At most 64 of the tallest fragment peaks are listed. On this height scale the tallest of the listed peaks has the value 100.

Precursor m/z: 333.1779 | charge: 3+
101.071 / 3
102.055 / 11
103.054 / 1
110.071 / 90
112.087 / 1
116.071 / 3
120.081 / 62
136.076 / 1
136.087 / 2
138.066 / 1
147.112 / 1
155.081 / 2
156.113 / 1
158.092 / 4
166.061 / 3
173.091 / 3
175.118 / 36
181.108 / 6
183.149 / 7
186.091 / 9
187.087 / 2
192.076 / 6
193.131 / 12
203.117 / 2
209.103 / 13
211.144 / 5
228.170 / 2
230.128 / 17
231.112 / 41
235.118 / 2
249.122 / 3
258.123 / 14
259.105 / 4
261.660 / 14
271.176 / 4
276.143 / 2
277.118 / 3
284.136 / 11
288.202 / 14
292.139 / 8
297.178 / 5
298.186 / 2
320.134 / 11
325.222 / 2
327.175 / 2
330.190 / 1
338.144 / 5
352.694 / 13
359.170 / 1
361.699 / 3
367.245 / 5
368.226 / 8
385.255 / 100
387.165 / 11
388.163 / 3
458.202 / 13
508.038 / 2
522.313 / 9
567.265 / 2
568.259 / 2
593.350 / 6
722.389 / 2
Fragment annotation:
385.255  y3
110.071  immonium H
120.081  immonium F
175.118  y1
261.660  y4^2
288.202  y2
258.123  b2-H2O
209.103  internal AH
458.202  b4-H2O
352.694  y6-H2O^2
193.131  y3^2
320.134  internal EAH-H2O
102.055  immonium E
387.165  b3-H2O
522.313  y4
368.226  y3-NH3
183.149  internal PL-CO
181.108  internal AH-CO
593.350  y5
297.178  y5^2
338.144  internal EAH
211.144  internal PL
367.245  y3-H2O
271.176  y2-NH3
158.092  y1-NH3
259.105  b2-NH3
249.122  internal FE-CO
101.071  a1
361.699  y6^2
277.118  internal FE
722.389  y6
327.175  precursor-H2O^3
235.118  internal HP
112.087  immonium R-NH3
Top candidate: QFEAHPLR
Match confidence: firm, 99%
Monoisotopic mass: 996.5141 Da
Precursor mass error: -2.2 ppm
Bond coverage: 6 of 7
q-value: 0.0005
Observed mass: 996.512 Da
Residues the ladder does not order: Q1-F2

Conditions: Digestion enzyme: trypsin. The spectra were recorded on Q Exactive.